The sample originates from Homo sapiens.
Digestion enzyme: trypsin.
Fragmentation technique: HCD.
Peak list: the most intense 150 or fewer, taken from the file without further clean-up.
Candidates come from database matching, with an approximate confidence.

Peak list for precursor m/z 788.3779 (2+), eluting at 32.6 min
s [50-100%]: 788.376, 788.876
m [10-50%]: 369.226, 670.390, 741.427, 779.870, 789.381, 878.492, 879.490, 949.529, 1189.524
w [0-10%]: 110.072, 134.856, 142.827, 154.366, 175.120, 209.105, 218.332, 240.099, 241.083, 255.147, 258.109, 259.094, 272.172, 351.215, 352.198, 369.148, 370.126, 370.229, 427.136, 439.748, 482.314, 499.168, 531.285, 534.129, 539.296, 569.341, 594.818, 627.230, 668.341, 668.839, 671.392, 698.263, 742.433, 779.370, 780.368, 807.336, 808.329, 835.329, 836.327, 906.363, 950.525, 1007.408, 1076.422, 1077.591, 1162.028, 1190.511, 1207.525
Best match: [-17.0265]-QEEEQAHATSLPPR, probability 99%
Modifications: cyclisation to pyroglutamate on the N-terminus
Formula: C66H102N20O25
Precursor mass error: +5.5 ppm
Intensity explained: 97%
Protein: Oxysterols receptor LXR-alpha (NR1H3, Q13133)
Organism: Homo sapiens
Order not shown by the fragments: Q1-E2
Peak identities: 175.120: y1; 272.172: y2; 369.226: y3; 482.314: y4; 569.341: y5; 670.390: y6; 741.427: y7; 878.492: y8; 439.748: y8^2; 949.529: y9; 1077.591: y10; 539.296: y10^2; 668.341: y12^2; 241.083: b2; 370.126: b3; 499.168: b4; 627.230: b5; 698.263: b6; 835.329: b7; 906.363: b8; 1007.408: b9; 1207.525: b11; 255.147: y2-17; 351.215: y3-18; 352.198: y3-17; 594.818: y11-18^2; 1076.422: b10-18; 1189.524: b11-18; 1190.511: b11-17; 807.336: a7; 779.370: precursor-18^2; 779.870: precursor-17^2; 788.376: precursor^2; 209.105: int(AH); 240.099: int(EQ-18); 258.109: int(EQ); 259.094: int(EE); 110.072: H immonium; 370.229: y3 isotope; 668.839: y12^2 isotope; 671.392: y6 isotope; 742.433: y7 isotope; 780.368: precursor-17^2 isotope; 788.876: precursor^2 isotope; 789.381: precursor^2 2nd isotope; 836.327: b7 isotope; 879.490: y8 isotope; 950.525: y9 isotope